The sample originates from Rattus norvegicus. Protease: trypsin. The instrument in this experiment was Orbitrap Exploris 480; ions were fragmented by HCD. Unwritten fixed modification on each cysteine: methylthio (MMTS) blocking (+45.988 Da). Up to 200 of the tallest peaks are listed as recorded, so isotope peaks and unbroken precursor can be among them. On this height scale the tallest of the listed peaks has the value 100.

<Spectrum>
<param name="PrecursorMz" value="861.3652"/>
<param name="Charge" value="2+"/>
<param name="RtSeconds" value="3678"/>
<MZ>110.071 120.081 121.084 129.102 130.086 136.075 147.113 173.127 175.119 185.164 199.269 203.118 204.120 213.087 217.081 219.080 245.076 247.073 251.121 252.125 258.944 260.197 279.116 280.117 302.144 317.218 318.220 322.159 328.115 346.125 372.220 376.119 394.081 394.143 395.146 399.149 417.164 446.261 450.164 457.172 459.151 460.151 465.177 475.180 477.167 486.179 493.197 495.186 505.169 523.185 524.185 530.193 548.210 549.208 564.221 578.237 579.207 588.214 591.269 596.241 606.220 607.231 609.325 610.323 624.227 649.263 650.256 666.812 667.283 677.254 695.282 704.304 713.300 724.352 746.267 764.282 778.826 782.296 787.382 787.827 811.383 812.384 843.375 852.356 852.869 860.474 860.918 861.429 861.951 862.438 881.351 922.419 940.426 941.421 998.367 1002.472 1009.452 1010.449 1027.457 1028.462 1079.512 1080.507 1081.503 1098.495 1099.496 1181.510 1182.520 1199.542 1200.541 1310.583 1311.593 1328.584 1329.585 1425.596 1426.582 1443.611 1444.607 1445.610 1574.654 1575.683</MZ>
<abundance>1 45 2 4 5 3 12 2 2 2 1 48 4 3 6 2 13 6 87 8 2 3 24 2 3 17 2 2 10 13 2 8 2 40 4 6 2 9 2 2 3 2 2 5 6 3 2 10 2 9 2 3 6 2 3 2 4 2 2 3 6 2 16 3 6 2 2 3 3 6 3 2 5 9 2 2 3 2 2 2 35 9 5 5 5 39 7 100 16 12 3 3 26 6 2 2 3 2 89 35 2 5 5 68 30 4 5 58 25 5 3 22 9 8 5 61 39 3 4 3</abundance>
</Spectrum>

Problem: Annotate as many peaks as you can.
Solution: 147.113 y1+ +K | 260.197 y2+ +I | 317.218 y3+ +G | 446.261 y4+ +E | 609.325 y5+ +Y | 724.352 y6+ +D | 811.383 y7+ +S | 940.426 y8+ +E | 1027.457 y9+ +S | 1098.495 y10+ +A | 1199.542 y11+ +T | 1328.584 y12+ +E | 1443.611 y13+ +D | 1574.654 y14+ +M | 787.827 y14++ | 279.116 b2+ +FM | 394.143 b3+ +D | 523.185 b4+ +E | 624.227 b5+ +T | 782.296 b7+ +AS | 129.102 y1-H2O+ | 130.086 y1-NH3+ | 922.419 y8-H2O+ | 1009.452 y9-H2O+ | 1182.520 y11-NH3+ | 591.269 y11-H2O++ | 1310.583 y12-H2O+ | 1425.596 y13-H2O+ | 1426.582 y13-NH3+ | 713.300 y13-H2O++ | 778.826 y14-H2O++ | 505.169 b4-H2O+ | 606.220 b5-H2O+ | 677.254 b6-H2O+ | 251.121 a2+ | 596.241 a5+ | 852.356 precursor-H2O++ | 217.081 SE internal | 219.080 MD-CO internal | 245.076 DE internal | 247.073 MD internal | 328.115 DET-H2O internal | 346.125 DET internal | 376.119 MDE internal | 417.164 DETA internal | 477.167 MDET internal | 120.081 immonium F | 136.075 immonium Y | 121.084 immonium F isotope | 252.125 a2+ isotope | 280.117 b2+ isotope | 318.220 y3+ isotope | 395.146 b3+ isotope | 524.185 b4+ isotope | 610.323 y5+ isotope | 812.384 y7+ isotope | 941.421 y8+ isotope | 1010.449 y9-H2O+ isotope | 1028.462 y9+ isotope | 1099.496 y10+ isotope | 1200.541 y11+ isotope | 1311.593 y12-H2O+ isotope | 1329.585 y12+ isotope | 1444.607 y13+ isotope | 1445.610 y13+ 2nd isotope

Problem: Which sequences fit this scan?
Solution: FMDETASESDYEGIK
Probability correct: 99%
Other possibilities: -

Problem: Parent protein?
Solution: PHD finger protein 11 (Phf11, Q5I0E2), residues 231 to 245 (shared; other genes: 3).

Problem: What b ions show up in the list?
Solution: b2, b3, b4, b5 and b7.